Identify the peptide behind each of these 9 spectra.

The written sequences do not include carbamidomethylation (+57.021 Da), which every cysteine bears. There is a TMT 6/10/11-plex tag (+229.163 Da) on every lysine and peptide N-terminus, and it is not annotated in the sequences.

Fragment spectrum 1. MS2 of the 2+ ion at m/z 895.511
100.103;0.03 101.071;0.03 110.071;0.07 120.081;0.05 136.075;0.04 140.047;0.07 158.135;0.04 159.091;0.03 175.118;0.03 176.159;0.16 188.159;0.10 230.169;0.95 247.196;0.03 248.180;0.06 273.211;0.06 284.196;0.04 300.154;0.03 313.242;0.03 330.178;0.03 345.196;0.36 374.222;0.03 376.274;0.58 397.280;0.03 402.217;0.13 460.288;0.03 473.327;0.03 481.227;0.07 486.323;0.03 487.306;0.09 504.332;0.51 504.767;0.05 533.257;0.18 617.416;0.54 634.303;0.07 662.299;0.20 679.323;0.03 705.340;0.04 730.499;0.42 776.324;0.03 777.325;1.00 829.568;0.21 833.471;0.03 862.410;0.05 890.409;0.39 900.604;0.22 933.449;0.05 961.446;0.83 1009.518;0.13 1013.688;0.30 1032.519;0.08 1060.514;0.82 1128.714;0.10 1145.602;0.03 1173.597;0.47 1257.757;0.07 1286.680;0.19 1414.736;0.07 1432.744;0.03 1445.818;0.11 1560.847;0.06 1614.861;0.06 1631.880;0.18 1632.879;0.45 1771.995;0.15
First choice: DGMEDLAVIIQK
ID confidence: secure
Other contenders: none in contention
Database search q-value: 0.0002 | Protein's organism: Nematostella vectensis
Annotation: b5 777.325, tag ion 230.169, b7 961.446, b8 1060.514, y1 376.274, y3 617.416, y2 504.332, b9 1173.597, y4 730.499, b6 890.409, b1 345.196, y7 1013.688, y6 900.604, y5 829.568, b4 662.299, b10 1286.680, b3 533.257, b2 402.217, y11 1445.818, y8 1128.714, y2-17 487.306, a8 1032.519, b11 1414.736, a4 634.303, y9 1257.757, a6 862.410, a7 933.449, int. LAV 284.196, y2-18 486.323, a2 374.222, a9 1145.602, Imm-Q 101.071, int. LAVI 397.280, int. DLA 300.154

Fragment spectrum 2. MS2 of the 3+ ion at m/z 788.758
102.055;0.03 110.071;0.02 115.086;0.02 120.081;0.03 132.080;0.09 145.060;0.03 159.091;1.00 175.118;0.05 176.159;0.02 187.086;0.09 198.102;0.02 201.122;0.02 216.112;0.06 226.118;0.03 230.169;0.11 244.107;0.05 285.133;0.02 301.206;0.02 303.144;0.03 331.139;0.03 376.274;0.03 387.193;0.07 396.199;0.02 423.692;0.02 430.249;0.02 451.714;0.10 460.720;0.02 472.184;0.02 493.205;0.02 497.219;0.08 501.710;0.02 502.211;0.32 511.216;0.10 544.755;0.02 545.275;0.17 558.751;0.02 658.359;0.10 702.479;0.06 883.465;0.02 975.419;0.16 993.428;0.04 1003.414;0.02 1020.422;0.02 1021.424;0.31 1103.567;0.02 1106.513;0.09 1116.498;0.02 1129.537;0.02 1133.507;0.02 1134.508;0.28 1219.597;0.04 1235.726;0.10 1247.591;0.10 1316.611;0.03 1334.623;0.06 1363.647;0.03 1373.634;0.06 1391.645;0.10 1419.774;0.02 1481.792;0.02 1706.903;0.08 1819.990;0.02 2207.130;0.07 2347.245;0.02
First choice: AEDIPQMDSGFIEGIKR
ID confidence: probable
Other contenders: none in contention
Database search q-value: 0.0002 | Protein's organism: Nematostella vectensis
Annotation: b3 545.275, tag ion 230.169, y9 1235.726, b4 658.359, y13 1706.903, y4 702.479, y1 175.118, Imm-F 120.081, Imm-E 102.055, y14 1819.990, b8 1129.537, b6 883.465, b1 301.206, b2 430.249, y11 1481.792

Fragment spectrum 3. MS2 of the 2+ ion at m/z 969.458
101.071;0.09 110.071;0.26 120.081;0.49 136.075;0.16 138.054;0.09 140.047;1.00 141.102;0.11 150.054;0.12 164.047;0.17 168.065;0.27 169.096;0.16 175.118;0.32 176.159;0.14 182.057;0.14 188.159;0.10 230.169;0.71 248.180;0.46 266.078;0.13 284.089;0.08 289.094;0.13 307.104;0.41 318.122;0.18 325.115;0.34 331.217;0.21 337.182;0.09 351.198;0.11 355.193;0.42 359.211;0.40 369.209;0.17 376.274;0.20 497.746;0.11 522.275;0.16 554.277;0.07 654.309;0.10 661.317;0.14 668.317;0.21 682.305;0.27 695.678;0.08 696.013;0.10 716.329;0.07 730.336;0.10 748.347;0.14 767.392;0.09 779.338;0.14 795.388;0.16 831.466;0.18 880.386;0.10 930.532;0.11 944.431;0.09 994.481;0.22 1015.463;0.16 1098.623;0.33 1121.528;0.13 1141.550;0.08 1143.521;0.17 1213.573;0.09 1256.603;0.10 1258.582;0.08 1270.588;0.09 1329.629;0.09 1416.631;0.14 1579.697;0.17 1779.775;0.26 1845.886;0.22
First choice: EYCIQAFESFVCR
ID confidence: secure
Other contenders: none in contention
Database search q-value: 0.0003 | Protein's organism: Nematostella vectensis
Annotation: tag ion 230.169, Imm-F 120.081, b1 359.211, y1 175.118, b3 682.305, b6 994.481, a1 331.217, y5 668.317, y2-17 318.122, y9 1143.521, y12 1579.697, Imm-Y 136.075, b2 522.275, y8 1015.463, b4 795.388, y11 1416.631, y10 1256.603, a3 654.309, y7 944.431, b8 1270.588, Imm-Q 101.071, a4 767.392, b7 1141.550

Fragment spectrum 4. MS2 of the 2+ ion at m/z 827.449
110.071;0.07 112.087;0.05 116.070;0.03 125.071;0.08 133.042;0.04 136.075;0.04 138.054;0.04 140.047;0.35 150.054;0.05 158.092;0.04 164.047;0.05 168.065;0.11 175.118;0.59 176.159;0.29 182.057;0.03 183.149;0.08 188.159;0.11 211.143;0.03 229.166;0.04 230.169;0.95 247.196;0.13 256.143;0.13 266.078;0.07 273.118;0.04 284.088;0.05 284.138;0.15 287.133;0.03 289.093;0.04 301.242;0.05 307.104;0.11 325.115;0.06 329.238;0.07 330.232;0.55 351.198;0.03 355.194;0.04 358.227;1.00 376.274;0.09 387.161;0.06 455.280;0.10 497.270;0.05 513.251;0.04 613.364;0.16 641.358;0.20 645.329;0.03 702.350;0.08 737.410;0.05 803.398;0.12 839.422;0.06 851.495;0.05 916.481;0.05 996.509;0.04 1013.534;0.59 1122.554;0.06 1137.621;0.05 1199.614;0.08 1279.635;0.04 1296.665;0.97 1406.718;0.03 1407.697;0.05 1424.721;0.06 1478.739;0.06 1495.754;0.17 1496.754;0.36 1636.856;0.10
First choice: QPWPITGGAINDR
ID confidence: secure
Other contenders: none in contention
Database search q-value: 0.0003 | Protein's organism: Nematostella vectensis
Annotation: b1 358.227, y12 1296.665, tag ion 230.169, y10 1013.534, y1 175.118, a1 330.232, b3 641.358, a3 613.364, int. PW 284.138, int. PW-28 256.143, y8 803.398, b2 455.280, y11 1199.614, int. PI-28 183.149, y7 702.350, y3-17 387.161, y9 916.481, b5 851.495, Imm-R-17 112.087, b9 1137.621, int. PITGGA 497.270, y12-17 1279.635, y10-17 996.509, y1-17 158.092, y2-17 273.118, y6 645.329, int. PI 211.143, int. TGGA 287.133

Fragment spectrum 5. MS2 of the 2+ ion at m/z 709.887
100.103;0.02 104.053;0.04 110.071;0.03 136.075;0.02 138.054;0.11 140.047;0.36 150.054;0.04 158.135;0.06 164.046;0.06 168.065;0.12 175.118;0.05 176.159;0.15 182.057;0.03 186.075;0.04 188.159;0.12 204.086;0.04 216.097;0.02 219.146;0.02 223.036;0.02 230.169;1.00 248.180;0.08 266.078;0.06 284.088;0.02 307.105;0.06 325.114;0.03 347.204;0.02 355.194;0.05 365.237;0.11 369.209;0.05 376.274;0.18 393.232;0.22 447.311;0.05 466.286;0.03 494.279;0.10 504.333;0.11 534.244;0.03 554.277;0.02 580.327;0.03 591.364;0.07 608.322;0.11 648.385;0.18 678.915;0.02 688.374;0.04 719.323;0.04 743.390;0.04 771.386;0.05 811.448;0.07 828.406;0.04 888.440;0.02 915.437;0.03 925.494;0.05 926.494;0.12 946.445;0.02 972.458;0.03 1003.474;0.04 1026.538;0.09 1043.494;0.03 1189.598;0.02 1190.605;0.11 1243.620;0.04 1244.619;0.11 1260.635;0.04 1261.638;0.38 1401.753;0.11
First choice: YTNYGSGAK
ID confidence: secure
Other contenders: none in contention
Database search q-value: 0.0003 | Protein's organism: Nematostella vectensis
Annotation: tag ion 230.169, b1 393.232, y1 376.274, y5 648.385, a1 365.237, y3 504.333, b3 608.322, b2 494.279, y8 1026.538, y6 811.448, y4 591.364, b4 771.386, y2 447.311, y7 925.494, a4 743.390, b5 828.406, a3 580.327, b8 1043.494, a2 466.286, b6 915.437, b7 972.458, Imm-Y 136.075, int. SGA 216.097

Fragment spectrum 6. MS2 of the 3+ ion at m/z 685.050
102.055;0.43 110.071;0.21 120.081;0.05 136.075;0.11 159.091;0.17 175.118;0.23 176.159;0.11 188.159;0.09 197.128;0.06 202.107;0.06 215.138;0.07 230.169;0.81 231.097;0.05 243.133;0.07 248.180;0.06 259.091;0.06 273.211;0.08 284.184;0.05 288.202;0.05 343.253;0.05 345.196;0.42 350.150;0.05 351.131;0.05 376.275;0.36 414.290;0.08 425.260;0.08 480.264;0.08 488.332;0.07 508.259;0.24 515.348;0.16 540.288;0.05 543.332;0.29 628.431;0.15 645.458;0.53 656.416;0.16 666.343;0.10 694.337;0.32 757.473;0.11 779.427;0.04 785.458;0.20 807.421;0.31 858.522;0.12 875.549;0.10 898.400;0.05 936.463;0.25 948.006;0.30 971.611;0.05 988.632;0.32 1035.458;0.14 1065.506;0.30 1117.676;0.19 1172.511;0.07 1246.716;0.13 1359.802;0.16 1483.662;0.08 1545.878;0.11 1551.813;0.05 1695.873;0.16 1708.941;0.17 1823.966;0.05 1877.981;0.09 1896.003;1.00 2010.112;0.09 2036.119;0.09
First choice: DYWLEELTELRK
ID confidence: secure
Other contenders: none in contention
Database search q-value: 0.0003 | Protein's organism: Nematostella vectensis
Annotation: tag ion 230.169, y3 645.458, Imm-E 102.055, b1 345.196, y1 376.275, b3 694.337, y6 988.632, b4 807.421, b6 1065.506, b5 936.463, b2 508.259, y7 1117.676, y11 1708.941, Imm-W 159.091, y2-17 515.348, y9 1359.802, y3-17 628.431, y8 1246.716, y5-17 858.522, y10 1545.878, Imm-Y 136.075, y4-17 757.473, y5 875.549, a3 666.343, a2 480.264, int. LT 215.138, int. LE 243.133, int. LT-18 197.128, int. EE 259.091, int. YW 350.150, int. TE 231.097, y6-17 971.611, a4 779.427

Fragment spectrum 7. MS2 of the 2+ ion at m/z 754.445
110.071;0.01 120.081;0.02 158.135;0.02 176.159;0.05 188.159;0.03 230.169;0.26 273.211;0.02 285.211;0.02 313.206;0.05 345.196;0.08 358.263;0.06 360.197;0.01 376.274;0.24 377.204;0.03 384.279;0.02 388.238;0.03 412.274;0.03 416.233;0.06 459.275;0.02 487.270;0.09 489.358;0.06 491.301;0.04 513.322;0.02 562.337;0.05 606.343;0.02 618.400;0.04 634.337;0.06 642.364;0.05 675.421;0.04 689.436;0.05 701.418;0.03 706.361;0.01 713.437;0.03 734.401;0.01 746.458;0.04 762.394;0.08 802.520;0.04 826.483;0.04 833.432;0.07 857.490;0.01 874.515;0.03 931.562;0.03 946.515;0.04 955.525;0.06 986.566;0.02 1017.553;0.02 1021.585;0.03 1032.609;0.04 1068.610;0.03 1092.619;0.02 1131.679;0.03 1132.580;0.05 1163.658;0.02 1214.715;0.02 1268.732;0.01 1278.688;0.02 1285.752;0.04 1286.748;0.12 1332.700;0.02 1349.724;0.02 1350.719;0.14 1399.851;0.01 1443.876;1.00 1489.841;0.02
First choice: M(+15.99)VTELAELK
ID confidence: secure
Other contenders: none in contention
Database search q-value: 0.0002 | Protein's organism: Nematostella vectensis
Annotation: tag ion 230.169, y1 376.274, y1-18 358.263, y2 489.358, b7-64 955.525, b4-64 642.364, y4 689.436, y7 1032.609, y5 802.520, b6-64 826.483, y3 618.400, y6 931.562, y8 1131.679, b1 377.204, b2-64 412.274, b8-64 1068.610, b3-64 513.322, b4 706.361

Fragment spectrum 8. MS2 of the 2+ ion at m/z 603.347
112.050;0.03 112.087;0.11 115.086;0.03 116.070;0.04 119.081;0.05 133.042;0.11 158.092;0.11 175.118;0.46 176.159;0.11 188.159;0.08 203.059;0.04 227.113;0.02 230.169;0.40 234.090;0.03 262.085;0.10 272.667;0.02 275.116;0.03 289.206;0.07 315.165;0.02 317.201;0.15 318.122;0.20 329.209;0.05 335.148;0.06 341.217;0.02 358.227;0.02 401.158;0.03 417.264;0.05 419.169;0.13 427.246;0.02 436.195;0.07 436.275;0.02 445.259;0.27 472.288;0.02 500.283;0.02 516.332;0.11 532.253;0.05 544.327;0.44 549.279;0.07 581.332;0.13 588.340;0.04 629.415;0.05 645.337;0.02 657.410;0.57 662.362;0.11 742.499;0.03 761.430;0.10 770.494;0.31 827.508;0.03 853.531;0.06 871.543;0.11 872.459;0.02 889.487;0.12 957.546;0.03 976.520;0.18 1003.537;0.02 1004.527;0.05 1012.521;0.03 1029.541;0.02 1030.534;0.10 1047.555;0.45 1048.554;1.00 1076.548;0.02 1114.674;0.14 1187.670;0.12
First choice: SQVLLTCR
ID confidence: secure
Other contenders: none in contention
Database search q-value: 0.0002 | Protein's organism: Nematostella vectensis
Annotation: b4 657.410, y1 175.118, b3 544.327, tag ion 230.169, b5 770.494, b2 445.259, y2-17 318.122, b1 317.201, y3-17 419.169, y7 889.487, Imm-R-17 112.087, b6 871.543, a3 516.332, y1-17 158.092, y5 662.362, Imm-C(cam) 133.042, y6 761.430, int. TC 262.085, a1 289.206, y3 436.195, y4 549.279, b6-18 853.531, y2 335.148, a2 417.264, a4 629.415, y4-17 532.253, a5 742.499, int. TC-28 234.090, y7-17 872.459, y5-17 645.337, b2-18 427.246, int. QVL 341.217

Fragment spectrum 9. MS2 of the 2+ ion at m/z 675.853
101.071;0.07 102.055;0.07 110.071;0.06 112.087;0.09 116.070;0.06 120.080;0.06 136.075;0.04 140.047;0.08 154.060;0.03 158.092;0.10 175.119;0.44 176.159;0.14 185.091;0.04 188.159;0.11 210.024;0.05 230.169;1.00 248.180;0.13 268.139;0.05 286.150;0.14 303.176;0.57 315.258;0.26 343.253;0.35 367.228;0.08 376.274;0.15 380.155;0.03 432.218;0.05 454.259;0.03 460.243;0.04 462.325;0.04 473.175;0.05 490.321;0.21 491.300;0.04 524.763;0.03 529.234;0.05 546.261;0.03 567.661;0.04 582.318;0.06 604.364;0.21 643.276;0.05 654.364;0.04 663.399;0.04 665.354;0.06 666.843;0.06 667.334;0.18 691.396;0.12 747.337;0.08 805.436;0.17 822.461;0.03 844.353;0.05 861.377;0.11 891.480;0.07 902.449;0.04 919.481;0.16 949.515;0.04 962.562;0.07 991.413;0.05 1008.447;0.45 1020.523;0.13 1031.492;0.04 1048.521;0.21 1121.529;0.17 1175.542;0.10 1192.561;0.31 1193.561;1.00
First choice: LFNSNNEQR
ID confidence: secure
Other contenders: none in contention
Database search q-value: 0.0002 | Protein's organism: Nematostella vectensis
Annotation: tag ion 230.169, y2 303.176, y8 1008.447, y1 175.119, b1 343.253, a1 315.258, b2 490.321, b7 1048.521, b3 604.364, precursor-17^2 667.334, b5 805.436, b6 919.481, y2-17 286.150, a7 1020.523, b4 691.396, y7 861.377, y1-17 158.092, Imm-R-17 112.087, y6 747.337, Imm-Q 101.071, Imm-E 102.055, a6 891.480, precursor-18^2 666.843, Imm-F 120.080, y7-17 844.353, y3 432.218, y5-17 643.276, y8-17 991.413, y4-17 529.234, a4 663.399, b7-17 1031.492, a2 462.325, b6-17 902.449, y4 546.261

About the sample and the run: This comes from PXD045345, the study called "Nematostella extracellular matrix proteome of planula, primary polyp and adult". The sample derives from Nematostella vectensis. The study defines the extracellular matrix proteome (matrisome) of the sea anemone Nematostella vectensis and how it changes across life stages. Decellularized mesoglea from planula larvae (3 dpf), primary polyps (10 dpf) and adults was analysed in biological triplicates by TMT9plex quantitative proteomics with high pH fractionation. The peptides result from digestion with trypsin. Spectra were acquired on Q Exactive.